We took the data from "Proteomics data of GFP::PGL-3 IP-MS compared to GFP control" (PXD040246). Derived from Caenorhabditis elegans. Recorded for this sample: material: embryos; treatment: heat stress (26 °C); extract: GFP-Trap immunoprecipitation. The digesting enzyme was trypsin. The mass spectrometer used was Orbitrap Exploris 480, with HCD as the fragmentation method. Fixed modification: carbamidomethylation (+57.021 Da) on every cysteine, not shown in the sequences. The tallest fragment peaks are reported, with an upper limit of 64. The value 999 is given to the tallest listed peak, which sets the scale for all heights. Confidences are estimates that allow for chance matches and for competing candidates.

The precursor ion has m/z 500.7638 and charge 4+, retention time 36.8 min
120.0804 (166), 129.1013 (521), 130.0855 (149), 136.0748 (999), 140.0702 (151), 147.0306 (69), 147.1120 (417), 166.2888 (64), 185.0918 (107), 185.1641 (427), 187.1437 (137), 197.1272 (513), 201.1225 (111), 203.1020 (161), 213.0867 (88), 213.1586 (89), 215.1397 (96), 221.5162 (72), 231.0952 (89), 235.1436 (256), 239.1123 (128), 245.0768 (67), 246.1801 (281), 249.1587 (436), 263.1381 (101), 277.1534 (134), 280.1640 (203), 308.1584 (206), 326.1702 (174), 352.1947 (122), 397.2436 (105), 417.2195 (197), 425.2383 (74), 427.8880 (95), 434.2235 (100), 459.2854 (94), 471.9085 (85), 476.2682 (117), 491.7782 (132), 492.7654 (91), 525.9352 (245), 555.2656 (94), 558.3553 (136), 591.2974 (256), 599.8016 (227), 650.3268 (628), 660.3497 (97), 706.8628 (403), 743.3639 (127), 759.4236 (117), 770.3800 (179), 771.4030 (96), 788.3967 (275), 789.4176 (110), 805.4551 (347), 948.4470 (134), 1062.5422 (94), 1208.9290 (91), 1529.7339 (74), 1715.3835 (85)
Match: (pyro)-ETLVYLTHLDNKDTEVK
Confidence: 0.45
Precursor neutral mass: 1999.026 Da
Annotated peaks: {"immonium Y": 136.0748, "y11^2": 650.3268, "y1-H2O": 129.1013, "int(TL-H2O)": 197.1272, "int(YL-CO)": 249.1587, "int(LV-CO)": 185.1641, "y1": 147.1120, "y12^2": 706.8628, "y2": 246.1801, "y13^2": 788.3967, "y5": 591.2974, "int(VY-CO)": 235.1436, "y13^3": 525.9352, "y10^2": 599.8016, "b3-H2O": 308.1584, "y7^2": 417.2195, "b3": 326.1702, "int(TE-CO)": 203.1020, "y1-NH3": 130.0855, "int(TL-CO)": 187.1437, "int(YL)": 277.1534, "y8": 948.4470, "int(TH)": 239.1123, "int(LTH)": 352.1947, "y4": 476.2682, "a2": 185.0918, "a4": 397.2436, "int(VY)": 263.1381, "int(TL)": 215.1397, "int(LV)": 213.1586, "int(TE)": 231.0952, "b2": 213.0867, "b4": 425.2383}